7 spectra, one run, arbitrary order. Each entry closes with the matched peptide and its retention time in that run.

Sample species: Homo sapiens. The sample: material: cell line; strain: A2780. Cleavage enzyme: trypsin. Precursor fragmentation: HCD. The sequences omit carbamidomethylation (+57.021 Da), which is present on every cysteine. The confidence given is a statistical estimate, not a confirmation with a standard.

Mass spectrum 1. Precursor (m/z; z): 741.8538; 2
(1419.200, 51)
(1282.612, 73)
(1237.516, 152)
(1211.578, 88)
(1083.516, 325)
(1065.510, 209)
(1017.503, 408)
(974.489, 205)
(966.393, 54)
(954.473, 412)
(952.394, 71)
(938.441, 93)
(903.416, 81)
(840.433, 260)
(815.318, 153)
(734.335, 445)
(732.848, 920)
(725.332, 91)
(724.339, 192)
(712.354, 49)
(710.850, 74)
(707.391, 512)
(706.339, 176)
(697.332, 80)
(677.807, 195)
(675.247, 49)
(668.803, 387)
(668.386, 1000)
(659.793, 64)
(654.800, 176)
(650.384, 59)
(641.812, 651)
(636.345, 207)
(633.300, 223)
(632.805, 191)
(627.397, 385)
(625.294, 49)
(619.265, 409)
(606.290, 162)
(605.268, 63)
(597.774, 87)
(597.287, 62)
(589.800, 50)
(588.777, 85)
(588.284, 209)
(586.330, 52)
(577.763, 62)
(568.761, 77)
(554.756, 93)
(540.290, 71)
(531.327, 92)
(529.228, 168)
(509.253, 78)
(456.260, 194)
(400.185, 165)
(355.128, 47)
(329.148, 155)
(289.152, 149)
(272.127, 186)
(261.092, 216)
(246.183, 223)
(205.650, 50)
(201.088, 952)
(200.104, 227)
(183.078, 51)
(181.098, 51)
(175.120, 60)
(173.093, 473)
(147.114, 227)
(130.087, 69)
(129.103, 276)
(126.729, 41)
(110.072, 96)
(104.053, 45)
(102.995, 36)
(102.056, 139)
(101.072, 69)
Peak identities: {"y5": 668.39, "b2": 201.09, "precursor-H2O++": 732.85, "y11++": 641.81, "a2": 173.09, "y8": 954.47, "b11++": 619.27, "b12++": 668.80, "y9": 1083.52, "y1-H2O": 129.10, "y7": 840.43, "internal AQ": 200.10, "y1": 147.11, "y2": 246.18, "y11-NH3++": 633.30, "y9-H2O": 1065.51, "y11-H2O++": 632.81, "b3": 272.13, "y12++": 706.34, "b5": 529.23, "b4": 400.19, "y10++": 606.29, "internal EAQ": 329.15, "b8": 815.32, "b11": 1237.52, "imm E": 102.06, "imm H": 110.07, "y4": 531.33, "y10": 1211.58, "y10-NH3++": 597.77, "y12-H2O++": 697.33, "y11": 1282.61, "b9": 952.39, "y1-NH3": 130.09, "imm Q": 101.07, "b12-H2O++": 659.79, "y10-H2O++": 597.29, "y5-H2O": 650.38, "b2-H2O": 183.08}
Ranking:
* AEAQENGDHREVK: 99%
Recorded at 15.1 min

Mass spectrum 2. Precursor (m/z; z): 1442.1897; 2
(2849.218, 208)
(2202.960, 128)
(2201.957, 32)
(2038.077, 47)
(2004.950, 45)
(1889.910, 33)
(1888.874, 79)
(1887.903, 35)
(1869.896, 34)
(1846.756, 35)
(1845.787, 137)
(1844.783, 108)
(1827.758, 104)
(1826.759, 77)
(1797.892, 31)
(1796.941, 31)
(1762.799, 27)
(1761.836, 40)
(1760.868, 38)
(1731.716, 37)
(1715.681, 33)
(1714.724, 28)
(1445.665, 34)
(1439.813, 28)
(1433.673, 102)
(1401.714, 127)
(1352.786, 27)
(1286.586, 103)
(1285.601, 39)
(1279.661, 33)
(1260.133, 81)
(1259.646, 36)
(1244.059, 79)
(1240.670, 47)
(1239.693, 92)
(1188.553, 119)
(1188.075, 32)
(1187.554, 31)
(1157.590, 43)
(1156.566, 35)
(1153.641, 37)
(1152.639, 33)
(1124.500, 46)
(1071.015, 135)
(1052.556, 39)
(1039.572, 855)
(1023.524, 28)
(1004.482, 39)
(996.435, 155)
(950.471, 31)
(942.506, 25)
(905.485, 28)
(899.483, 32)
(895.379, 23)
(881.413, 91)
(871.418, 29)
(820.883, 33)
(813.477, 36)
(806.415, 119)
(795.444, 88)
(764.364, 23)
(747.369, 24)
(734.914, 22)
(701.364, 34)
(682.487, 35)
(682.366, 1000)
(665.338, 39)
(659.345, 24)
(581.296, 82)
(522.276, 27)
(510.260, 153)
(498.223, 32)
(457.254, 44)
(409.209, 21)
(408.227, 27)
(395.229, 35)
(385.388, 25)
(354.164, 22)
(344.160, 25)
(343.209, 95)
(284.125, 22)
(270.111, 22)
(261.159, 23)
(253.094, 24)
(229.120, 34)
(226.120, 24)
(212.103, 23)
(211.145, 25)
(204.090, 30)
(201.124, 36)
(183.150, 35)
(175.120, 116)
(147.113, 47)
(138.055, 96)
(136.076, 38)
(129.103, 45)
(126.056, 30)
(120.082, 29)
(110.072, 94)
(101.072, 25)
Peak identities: {"y6": 682.37, "y9": 1039.57, "b9": 996.44, "b5": 510.26, "b17 M+1": 1845.79, "y1": 175.12, "b17": 1844.78, "b17-NH3": 1827.76, "precursor-NH3++": 1433.67, "y3": 343.21, "imm H": 110.07, "y11": 1239.69, "b8": 881.41, "y7": 795.44, "b6": 581.30, "b17-H2O": 1826.76, "b11": 1124.50, "y4": 457.25, "y6-NH3": 665.34, "imm Y": 136.08, "y10 M+1": 1153.64, "b16": 1731.72, "internal SL": 201.12, "y17": 1887.90, "b4": 395.23, "internal IP-CO": 183.15, "internal LD": 229.12, "y17-H2O": 1869.90, "y10": 1152.64, "b20": 2201.96, "y21++": 1187.55, "y15-H2O++": 871.42, "imm F": 120.08, "y13": 1439.81, "y12": 1352.79, "imm Q": 101.07, "y8": 942.51, "internal IP": 211.15, "internal HD": 253.09, "internal PQ": 226.12, "internal NP": 212.10, "internal FI": 261.16}
Ranking:
* (pyro)-QGLLDAYHDGACCSLSIPFIPQNPAR: 99%
Recorded at 243.1 min

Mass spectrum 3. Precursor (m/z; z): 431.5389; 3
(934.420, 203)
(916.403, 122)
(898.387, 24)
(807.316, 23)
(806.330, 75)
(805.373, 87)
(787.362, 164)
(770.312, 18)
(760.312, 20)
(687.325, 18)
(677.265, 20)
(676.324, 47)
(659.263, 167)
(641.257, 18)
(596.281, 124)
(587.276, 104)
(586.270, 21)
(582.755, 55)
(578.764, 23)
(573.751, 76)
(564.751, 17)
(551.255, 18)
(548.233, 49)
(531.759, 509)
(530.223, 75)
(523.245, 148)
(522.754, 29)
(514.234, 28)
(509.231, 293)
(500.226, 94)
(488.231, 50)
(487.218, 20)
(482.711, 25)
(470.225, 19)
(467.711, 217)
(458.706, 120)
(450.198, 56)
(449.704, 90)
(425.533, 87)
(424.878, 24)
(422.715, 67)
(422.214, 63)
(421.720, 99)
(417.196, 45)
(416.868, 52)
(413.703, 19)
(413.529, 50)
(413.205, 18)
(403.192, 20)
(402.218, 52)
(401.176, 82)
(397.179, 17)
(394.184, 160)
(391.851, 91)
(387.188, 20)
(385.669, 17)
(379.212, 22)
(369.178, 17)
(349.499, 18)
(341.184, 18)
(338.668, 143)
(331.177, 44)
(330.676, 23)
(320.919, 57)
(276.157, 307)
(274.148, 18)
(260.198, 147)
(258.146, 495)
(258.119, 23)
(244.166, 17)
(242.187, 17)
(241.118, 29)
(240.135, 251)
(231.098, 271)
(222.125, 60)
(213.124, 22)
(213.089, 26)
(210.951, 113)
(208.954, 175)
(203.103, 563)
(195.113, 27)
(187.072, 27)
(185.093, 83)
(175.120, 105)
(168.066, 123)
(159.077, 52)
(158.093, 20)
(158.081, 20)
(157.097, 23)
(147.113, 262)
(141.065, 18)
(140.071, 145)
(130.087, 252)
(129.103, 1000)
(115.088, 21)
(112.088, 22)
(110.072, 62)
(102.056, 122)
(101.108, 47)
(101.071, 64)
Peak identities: {"y1-H2O": 129.10, "a2": 203.10, "y8++": 531.76, "y2-H2O": 258.15, "y2": 276.16, "b8++": 509.23, "b2": 231.10, "y1": 147.11, "y1-NH3": 130.09, "y7++": 467.71, "y7": 934.42, "y6-H2O": 787.36, "y6-H2O++": 394.18, "y8-NH3++": 523.25, "y5++": 338.67, "y9++": 596.28, "y7-H2O": 916.40, "imm E": 102.06, "y7-H2O++": 458.71, "y9-H2O++": 587.28, "b8-H2O++": 500.23, "y6": 805.37, "precursor-H2O+++": 425.53, "b9++": 573.75, "internal EERD": 530.22, "imm K": 101.11, "y5": 676.32, "y8-H2O++": 522.75, "b2-H2O": 213.09, "imm R-NH3": 112.09, "internal EKE": 387.19, "y6++": 403.19, "b4-H2O": 470.23, "b3-H2O": 341.18, "y4++": 274.15, "internal EKE-H2O": 369.18, "b9-H2O++": 564.75}
Ranking:
* TEKEEERDEK: 99%
Recorded at 12.2 min

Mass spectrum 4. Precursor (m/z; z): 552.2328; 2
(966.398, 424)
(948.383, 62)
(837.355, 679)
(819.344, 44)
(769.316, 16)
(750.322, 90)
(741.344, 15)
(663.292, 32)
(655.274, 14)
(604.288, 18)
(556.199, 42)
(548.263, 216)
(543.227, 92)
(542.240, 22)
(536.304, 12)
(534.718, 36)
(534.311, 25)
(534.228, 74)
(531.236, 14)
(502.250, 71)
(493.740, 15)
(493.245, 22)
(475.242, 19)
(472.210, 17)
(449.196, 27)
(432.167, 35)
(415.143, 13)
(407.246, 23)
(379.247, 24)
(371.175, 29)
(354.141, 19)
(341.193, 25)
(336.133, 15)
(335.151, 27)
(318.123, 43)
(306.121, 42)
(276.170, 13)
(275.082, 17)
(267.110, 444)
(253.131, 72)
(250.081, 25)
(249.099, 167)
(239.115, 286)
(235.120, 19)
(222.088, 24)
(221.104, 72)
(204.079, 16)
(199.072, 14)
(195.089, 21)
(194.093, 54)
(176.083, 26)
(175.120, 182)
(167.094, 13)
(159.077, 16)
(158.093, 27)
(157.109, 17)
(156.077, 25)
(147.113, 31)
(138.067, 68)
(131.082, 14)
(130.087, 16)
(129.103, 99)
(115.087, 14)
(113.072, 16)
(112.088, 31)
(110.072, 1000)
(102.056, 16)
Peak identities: {"imm H": 110.07, "y7": 837.36, "b2": 267.11, "y8": 966.40, "a2": 239.12, "y4": 548.26, "y1": 175.12, "b2-H2O": 249.10, "precursor-H2O++": 543.23, "y6": 750.32, "y8-H2O": 948.38, "y7-H2O": 819.34, "y2-NH3": 318.12, "b5": 556.20, "y3-NH3": 432.17, "y5": 663.29, "imm R-NH3": 112.09, "y3": 449.20, "y2": 335.15, "y1-NH3": 158.09, "b3": 354.14, "y1-H2O": 157.11, "internal NC": 275.08, "b7": 769.32, "imm E": 102.06, "b3-H2O": 336.13, "y4-NH3": 531.24, "b6": 655.27}
Ranking:
* HESSDVNCR: 99%
Recorded at 14.3 min

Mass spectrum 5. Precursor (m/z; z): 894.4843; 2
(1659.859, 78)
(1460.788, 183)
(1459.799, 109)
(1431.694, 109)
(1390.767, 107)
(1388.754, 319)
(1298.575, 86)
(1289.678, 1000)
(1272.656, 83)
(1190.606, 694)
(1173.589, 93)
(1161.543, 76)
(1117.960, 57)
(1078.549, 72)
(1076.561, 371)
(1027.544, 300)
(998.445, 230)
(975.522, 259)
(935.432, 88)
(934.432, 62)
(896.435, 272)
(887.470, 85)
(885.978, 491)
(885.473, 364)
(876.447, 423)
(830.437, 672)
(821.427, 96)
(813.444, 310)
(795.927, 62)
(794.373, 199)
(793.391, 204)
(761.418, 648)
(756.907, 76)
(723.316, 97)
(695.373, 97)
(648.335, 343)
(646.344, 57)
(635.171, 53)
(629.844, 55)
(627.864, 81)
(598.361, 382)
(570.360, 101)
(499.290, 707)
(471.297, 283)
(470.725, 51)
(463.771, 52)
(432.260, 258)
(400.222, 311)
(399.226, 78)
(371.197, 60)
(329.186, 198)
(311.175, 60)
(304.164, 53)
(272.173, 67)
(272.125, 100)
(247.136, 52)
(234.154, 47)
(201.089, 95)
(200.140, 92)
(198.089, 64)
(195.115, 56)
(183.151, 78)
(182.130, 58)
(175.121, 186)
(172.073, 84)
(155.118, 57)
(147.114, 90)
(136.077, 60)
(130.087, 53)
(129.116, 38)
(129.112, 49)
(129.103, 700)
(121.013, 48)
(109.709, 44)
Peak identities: {"y11": 1289.68, "b5": 499.29, "y1-H2O": 129.10, "y10": 1190.61, "y15++": 830.44, "y6": 761.42, "precursor-NH3++": 885.98, "y7": 876.45, "b6": 598.36, "y9": 1076.56, "precursor-H2O++": 885.47, "y5": 648.34, "y12": 1388.75, "b4": 400.22, "b8": 813.44, "b10": 1027.54, "a5": 471.30, "y8": 975.52, "y3": 432.26, "b3": 329.19, "y13": 1459.80, "a6": 570.36, "internal AEA": 272.13, "b7-NH3": 695.37, "b15++": 821.43, "internal AE": 201.09, "y10-NH3": 1173.59, "b2": 200.14, "y1": 147.11, "y11-NH3": 1272.66, "internal EAVV": 399.23, "y15": 1659.86, "b14++": 756.91, "b3-H2O": 311.18, "internal AEAV": 371.20, "b2-H2O": 182.13, "y1-NH3": 130.09, "imm R": 129.12}
Ranking:
* KAEAVVNTVDISEREK: 99%
Recorded at 76.0 min

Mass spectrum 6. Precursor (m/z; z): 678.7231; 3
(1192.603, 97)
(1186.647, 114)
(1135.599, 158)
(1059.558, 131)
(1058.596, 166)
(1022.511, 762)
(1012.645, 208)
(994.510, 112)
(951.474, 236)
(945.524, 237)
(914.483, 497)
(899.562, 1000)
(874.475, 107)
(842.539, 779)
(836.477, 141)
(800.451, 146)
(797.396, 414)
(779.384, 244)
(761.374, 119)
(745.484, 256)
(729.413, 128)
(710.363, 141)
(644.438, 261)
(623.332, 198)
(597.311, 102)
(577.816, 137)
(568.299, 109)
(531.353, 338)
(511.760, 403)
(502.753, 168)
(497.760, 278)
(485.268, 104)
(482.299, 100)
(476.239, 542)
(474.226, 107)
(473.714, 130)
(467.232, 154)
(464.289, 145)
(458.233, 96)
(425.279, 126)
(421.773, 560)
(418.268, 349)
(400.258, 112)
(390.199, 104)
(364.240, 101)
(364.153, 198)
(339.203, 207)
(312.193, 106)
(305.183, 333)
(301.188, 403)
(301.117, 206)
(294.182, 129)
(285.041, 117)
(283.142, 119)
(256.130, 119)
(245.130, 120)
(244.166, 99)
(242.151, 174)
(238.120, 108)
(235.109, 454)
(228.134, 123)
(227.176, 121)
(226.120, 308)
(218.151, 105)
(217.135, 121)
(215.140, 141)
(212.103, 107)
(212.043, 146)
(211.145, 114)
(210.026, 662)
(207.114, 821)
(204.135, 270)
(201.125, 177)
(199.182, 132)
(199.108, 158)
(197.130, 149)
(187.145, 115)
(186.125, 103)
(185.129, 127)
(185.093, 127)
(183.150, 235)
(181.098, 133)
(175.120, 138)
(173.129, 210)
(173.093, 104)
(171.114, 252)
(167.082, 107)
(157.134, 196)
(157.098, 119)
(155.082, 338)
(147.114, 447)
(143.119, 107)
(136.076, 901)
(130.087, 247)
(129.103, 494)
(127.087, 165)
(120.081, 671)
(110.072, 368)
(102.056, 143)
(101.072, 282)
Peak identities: {"y9": 899.56, "internal FS-CO": 207.11, "y8": 842.54, "b10": 1022.51, "imm F": 120.08, "y8++": 421.77, "b9++": 476.24, "y1-H2O": 129.10, "internal FS": 235.11, "y1": 147.11, "b7": 797.40, "b10++": 511.76, "imm H": 110.07, "y4": 418.27, "internal PG": 155.08, "y5": 531.35, "y3": 305.18, "internal PGA": 226.12, "imm Q": 101.07, "y2": 204.14, "y6": 644.44, "y7": 745.48, "internal LG": 171.11, "y1-NH3": 130.09, "b7-H2O": 779.38, "b9": 951.47, "a2": 183.15, "y10": 1012.65, "b3": 339.20, "b5": 623.33, "internal AL-CO": 157.13, "y4-NH3++": 201.13, "internal LQ": 242.15, "b10-H2O++": 502.75, "internal PG-CO": 127.09, "internal PT": 199.11, "b11": 1135.60, "b9-H2O++": 467.23, "internal TL-H2O": 197.13, "internal TL": 215.14, "b6": 710.36, "internal PT-H2O": 181.10, "internal LL-CO": 199.18, "internal PTL-H2O": 294.18, "internal SP": 185.09, "internal AL": 185.13, "internal PTLL": 425.28, "internal LL": 227.18, "internal SP-CO": 157.10, "internal GPT": 256.13, "internal TL-CO": 187.15, "b2": 211.15, "a10": 994.51, "y4-H2O": 400.26, "b11++": 568.30, "internal GPT-H2O": 238.12, "internal LG-CO": 143.12, "internal SP-H2O": 167.08, "internal PTL": 312.19, "b7-H2O++": 390.20, "y2-H2O": 186.13, "y7-H2O++": 364.24, "b12": 1192.60}
Ranking:
* PLQHFSSPGALGPTLLLTGK: 99%
Recorded at 210.8 min

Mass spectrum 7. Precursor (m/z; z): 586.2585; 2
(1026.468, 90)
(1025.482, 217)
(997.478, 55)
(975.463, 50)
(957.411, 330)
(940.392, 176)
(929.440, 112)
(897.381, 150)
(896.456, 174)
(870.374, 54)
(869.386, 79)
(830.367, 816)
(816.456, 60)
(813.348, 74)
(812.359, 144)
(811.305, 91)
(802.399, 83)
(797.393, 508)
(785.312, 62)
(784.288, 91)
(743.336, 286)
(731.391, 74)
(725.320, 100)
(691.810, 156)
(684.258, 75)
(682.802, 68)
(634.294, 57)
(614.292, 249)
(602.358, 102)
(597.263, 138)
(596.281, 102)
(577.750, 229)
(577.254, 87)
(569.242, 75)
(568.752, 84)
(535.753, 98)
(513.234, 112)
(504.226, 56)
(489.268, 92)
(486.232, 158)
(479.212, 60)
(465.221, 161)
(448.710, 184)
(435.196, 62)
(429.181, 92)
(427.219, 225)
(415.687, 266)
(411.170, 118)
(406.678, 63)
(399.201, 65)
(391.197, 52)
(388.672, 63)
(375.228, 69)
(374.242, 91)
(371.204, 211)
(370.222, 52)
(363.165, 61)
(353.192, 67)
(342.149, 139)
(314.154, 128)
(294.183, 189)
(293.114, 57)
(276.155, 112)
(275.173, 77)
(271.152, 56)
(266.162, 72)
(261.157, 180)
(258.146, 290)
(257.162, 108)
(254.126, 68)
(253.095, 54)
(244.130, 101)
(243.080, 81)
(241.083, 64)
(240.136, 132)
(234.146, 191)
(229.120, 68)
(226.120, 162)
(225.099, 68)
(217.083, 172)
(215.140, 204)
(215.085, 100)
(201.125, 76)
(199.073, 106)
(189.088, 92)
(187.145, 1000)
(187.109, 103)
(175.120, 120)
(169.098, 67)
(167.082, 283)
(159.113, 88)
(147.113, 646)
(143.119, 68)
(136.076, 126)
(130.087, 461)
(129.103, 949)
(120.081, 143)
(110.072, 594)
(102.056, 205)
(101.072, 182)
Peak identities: {"y1-H2O": 129.10, "y7": 830.37, "y1": 147.11, "imm H": 110.07, "y1-NH3": 130.09, "y6": 743.34, "y7++": 415.69, "y5": 614.29, "precursor-NH3++": 577.75, "y3": 371.20, "imm E": 102.06, "y2": 234.15, "imm Q": 101.07, "y8++": 465.22, "y4": 486.23, "y7-H2O": 812.36, "b3": 342.15, "y5-NH3": 597.26, "a3": 314.15, "b4-H2O": 411.17, "y8": 929.44, "y5-H2O": 596.28, "a2": 215.09, "y6-H2O": 725.32, "b4": 429.18, "b7-NH3": 784.29, "precursor-H2O++": 577.25, "b2": 243.08, "y7-NH3": 813.35, "y3-H2O": 353.19, "y7-H2O++": 406.68, "y6-H2O++": 363.17}
Ranking:
* (pyro)-QMVSEQDHSK: 99%
Recorded at 37.5 min